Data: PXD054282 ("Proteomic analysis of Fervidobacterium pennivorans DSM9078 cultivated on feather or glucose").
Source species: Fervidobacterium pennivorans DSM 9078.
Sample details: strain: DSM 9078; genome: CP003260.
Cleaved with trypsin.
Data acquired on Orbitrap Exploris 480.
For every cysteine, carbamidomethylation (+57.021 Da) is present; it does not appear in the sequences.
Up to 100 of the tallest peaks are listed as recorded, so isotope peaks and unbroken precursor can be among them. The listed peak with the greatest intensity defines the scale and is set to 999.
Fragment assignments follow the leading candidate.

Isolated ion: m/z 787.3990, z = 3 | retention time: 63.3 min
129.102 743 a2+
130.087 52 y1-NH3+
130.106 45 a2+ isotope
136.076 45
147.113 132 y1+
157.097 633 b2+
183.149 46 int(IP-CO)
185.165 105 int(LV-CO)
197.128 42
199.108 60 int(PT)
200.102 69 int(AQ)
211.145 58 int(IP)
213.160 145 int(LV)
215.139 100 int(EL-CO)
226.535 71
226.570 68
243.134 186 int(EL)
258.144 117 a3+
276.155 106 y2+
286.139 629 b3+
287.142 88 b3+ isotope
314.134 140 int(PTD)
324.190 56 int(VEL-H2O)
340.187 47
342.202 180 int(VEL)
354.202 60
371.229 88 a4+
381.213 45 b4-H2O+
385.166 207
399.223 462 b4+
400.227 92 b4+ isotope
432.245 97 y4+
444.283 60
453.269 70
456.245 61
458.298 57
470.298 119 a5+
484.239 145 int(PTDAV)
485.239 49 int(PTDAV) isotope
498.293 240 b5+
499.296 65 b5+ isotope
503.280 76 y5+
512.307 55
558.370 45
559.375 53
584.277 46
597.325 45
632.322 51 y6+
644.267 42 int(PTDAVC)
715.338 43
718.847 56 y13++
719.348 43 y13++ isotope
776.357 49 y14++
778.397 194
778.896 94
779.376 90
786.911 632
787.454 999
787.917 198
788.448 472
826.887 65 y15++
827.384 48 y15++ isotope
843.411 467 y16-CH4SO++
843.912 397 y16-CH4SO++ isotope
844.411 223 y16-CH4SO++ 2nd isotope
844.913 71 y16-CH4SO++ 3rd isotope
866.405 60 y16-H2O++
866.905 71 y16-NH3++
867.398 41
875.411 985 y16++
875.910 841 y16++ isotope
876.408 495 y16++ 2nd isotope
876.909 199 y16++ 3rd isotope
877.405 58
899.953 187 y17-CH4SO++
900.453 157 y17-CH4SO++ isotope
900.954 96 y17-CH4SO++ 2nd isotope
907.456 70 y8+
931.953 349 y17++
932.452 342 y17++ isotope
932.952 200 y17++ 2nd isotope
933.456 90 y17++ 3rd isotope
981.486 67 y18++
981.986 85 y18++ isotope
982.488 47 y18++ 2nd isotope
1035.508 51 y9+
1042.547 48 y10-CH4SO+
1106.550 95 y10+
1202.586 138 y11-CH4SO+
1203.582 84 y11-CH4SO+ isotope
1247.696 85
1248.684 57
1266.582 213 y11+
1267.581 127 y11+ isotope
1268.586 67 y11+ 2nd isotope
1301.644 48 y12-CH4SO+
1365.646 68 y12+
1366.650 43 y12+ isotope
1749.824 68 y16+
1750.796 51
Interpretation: GVELVIPTDAVCAQKM(ox)EAGVEK 99%
Formula: C100H170N26O35S2
Share of listed intensity explained: 75%
Neutral mass: 2359.175 Da
Residues whose order the peaks leave open: G1-V2, K15-M16, G19-V20